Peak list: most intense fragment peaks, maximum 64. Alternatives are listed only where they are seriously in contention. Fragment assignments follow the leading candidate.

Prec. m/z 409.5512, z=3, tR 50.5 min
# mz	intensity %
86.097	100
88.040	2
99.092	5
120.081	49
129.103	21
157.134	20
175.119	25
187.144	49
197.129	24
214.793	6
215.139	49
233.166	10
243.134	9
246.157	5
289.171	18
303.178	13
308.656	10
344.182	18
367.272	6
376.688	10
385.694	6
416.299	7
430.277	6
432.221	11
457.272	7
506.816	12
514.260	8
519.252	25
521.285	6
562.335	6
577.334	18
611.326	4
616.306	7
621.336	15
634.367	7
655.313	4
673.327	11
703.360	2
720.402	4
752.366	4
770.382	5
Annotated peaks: {"175.12": "y1+", "303.18": "y3+", "432.22": "y4+", "519.25": "y5+", "616.31": "y6+", "308.66": "y6++", "673.33": "y7+", "770.38": "y8+", "385.69": "y8++", "215.14": "b2+", "344.18": "b3+", "655.31": "y7-H2O+", "752.37": "y8-H2O+", "376.69": "y8-H2O++", "197.13": "b2-H2O+", "187.14": "a2+", "243.13": "int(LE)", "86.10": "L/I immonium"}
Rank 1: TLELPGPSEAGR - near certain
Precursor mass error: +1.2 ppm
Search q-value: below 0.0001
Protein: Zinc finger and BTB domain-containing protein 44 (Zbtb44, Q8R0A2)
Protein positions: 253-264
Taxon: Mus musculus

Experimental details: Sample source (organism): Mus musculus. Sample details: material: nuclear extract; extract: GFP-trap immunoprecipitate. Digestion enzyme: trypsin. Acquisition details: instrument Q Exactive HF-X, fragmentation HCD.